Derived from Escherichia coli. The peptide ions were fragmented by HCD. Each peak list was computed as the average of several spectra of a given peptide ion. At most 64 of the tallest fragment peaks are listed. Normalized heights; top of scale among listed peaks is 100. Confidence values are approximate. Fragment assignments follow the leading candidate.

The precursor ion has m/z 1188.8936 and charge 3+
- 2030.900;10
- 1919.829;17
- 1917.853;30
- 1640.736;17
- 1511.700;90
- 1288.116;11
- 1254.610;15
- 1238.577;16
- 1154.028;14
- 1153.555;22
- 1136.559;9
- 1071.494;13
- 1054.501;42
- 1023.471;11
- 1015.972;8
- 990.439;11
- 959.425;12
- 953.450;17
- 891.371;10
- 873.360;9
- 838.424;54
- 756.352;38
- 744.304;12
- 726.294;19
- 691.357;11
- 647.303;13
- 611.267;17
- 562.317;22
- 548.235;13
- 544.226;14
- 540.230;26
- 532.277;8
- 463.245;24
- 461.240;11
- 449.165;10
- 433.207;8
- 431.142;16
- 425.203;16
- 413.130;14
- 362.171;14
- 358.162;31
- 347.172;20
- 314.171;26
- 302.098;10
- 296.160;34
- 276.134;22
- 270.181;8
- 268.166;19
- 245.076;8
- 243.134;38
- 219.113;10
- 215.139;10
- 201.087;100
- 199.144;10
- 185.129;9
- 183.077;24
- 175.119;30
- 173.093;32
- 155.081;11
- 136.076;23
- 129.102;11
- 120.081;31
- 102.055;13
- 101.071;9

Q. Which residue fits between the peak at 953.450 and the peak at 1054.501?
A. A difference of 101.051 is observed; it matches threonine (T), residue mass 101.048.

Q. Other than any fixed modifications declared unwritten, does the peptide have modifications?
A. Yes, specifically carbamidomethylation on C21 and carbamidomethylation on C29.

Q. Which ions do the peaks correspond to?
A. 101.07 -> Q immonium; 102.06 -> a1; 120.08 -> F immonium; 136.08 -> Y immonium; 173.09 -> a2; 175.12 -> y1; 183.08 -> b2-H2O; 185.13 -> internal-AL; 199.14 -> internal-VV; 201.09 -> b2; 215.14 -> internal-LE-CO; 219.11 -> internal-AF; 243.13 -> internal-LE; 245.08 -> internal-ED; 270.18 -> internal-VVA; 276.13 -> internal-FQ; 296.16 -> b3-H2O; 302.10 -> internal-DAD; 314.17 -> b3; 347.17 -> internal-AFQ; 358.16 -> internal-LED; 362.17 -> internal-DFV; 425.20 -> b4-H2O; 431.14 -> internal-EDAD; 433.21 -> internal-ADFV; 449.17 -> internal-DADF; 461.24 -> internal-DFVV; 463.25 -> y3; 540.23 -> b5-H2O; 562.32 -> y4; 611.27 -> b6-H2O; 691.36 -> y5; 726.29 -> b7-H2O; 744.30 -> b7; 756.35 -> y12++; 838.42 -> y6; 873.36 -> b8-H2O; 891.37 -> b8; 953.45 -> y7; 959.43 -> y16++; 990.44 -> b9; 1015.97 -> y17++; 1054.50 -> y8; 1071.49 -> b10-H2O; 1153.56 -> y9; 1238.58 -> y21++; 1254.61 -> y10; 1288.12 -> y22++; 1511.70 -> y12; 1640.74 -> y13; 1917.85 -> y16

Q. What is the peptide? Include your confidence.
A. EALEDADFVVVAFQIGGYEPC[Carbamidomethyl]TVTDFEVC[Carbamidomethyl]KR
Reliability: 99%